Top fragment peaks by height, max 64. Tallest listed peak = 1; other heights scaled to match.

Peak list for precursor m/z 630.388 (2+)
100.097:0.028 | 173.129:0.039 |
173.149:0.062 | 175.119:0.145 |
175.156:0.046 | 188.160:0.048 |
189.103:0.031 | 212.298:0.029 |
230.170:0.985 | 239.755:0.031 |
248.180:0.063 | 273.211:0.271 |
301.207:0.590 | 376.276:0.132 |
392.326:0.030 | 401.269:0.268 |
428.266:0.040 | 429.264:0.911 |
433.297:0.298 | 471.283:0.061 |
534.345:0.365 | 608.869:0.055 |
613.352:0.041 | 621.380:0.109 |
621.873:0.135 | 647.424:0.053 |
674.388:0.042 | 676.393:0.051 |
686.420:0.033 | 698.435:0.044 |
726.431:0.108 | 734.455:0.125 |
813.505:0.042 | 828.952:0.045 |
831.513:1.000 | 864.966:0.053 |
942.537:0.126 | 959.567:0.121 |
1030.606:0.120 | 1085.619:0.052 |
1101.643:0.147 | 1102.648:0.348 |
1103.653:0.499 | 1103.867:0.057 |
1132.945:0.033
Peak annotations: 376.276 -> y1, 433.297 -> y2, 534.345 -> y3, 647.424 -> y4, 734.455 -> y5, 831.513 -> y6, 959.567 -> y7, 301.207 -> b1, 429.264 -> b2, 613.352 -> b4, 726.431 -> b5, 813.505 -> y6-H2O, 942.537 -> y7-NH3, 471.283 -> y7-H2O++, 273.211 -> a1, 401.269 -> a2, 698.435 -> a5, 621.380 -> parent-H2O++, 621.873 -> parent-NH3++, 230.170 -> tag ion
Rank 1: [TMT6plex]-AQPSLTGK[TMT6plex]
How sure: 99%
Mods: a TMT 6/10/11-plex tag on the N-terminus and a TMT 6/10/11-plex tag on K8 | Monoisotopic mass: 1258.7651 Da | Share of listed intensity explained: 73% | Bonds covered: 7 of 7 | Protein match: Tetratricopeptide repeat protein (D0Y83_12425, A0A5P6NFM4) | Location: 257-264

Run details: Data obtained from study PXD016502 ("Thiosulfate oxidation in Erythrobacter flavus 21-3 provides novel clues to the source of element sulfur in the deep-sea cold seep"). The sample derives from Qipengyuania flava. The sample: strain: 21-3; genome: CP032228; material: cells; genotype: wild type; medium: 2216E marine broth in artificial seawater. enzyme=trypsin. Mass spectrometer: Q Exactive Plus. Fragmentation method: HCD.